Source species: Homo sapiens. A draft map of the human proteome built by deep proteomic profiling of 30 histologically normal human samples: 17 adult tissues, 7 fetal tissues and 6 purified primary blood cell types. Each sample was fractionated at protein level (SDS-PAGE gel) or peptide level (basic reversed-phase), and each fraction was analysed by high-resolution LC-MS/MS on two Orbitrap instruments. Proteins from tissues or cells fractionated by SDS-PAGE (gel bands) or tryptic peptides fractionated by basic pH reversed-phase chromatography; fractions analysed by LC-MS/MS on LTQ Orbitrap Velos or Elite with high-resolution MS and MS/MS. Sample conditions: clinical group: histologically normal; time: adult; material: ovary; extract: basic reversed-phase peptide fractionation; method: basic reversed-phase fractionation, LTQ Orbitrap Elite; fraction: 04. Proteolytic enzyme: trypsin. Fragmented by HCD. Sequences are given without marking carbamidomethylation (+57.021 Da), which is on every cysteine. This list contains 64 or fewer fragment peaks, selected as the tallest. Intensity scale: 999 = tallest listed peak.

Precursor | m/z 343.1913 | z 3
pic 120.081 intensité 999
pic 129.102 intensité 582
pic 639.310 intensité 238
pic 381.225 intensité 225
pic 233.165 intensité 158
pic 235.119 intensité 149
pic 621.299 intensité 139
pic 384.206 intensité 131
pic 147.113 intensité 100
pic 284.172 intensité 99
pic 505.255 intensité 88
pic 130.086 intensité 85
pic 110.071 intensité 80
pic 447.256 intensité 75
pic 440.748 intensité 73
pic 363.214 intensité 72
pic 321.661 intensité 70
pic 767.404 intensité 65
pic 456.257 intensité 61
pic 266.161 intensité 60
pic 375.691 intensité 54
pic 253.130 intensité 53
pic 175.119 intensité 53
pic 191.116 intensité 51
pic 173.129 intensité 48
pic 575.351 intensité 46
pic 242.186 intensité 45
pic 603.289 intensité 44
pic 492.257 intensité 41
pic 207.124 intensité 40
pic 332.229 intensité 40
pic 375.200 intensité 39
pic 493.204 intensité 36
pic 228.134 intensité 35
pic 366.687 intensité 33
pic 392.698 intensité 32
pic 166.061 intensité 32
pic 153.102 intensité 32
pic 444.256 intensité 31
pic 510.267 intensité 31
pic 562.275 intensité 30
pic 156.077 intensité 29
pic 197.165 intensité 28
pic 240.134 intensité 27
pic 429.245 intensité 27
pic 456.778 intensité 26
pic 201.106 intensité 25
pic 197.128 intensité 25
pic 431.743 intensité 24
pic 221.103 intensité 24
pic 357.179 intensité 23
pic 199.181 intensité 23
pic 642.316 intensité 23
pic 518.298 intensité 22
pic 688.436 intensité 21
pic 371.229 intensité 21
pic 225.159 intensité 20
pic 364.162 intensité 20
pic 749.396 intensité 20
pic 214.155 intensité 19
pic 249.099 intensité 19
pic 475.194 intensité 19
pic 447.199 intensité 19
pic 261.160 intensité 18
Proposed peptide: FLKEEPHK (confidence 0.99)
Modifications: none | Chemical formula: C48H74N12O13 | Precursor error: +2.2 ppm | Intensity explained: 76% | Bonds covered: 7 of 7 | Taxon: Homo sapiens
Fragment matches: 110.071 -> imm. H, 120.081 -> imm. F, 129.102 -> y1-H2O, 130.086 -> y1-NH3, 147.113 -> y1, 191.116 -> y3++, 207.124 -> int(PH-CO), 233.165 -> a2, 235.119 -> int(PH), 242.186 -> int(LK), 261.160 -> b2, 266.161 -> y2-H2O, 284.172 -> y2, 363.214 -> y3-H2O, 364.162 -> int(EPH), 371.229 -> int(LKE), 375.200 -> y6-H2O++, 375.691 -> y6-NH3++, 381.225 -> y3, 384.206 -> y6++, 431.743 -> y7-H2O++, 440.748 -> y7++, 492.257 -> y4-H2O, 493.204 -> int(EEPH), 510.267 -> y4, 518.298 -> b4, 621.299 -> y5-H2O, 639.310 -> y5, 749.396 -> y6-H2O, 767.404 -> y6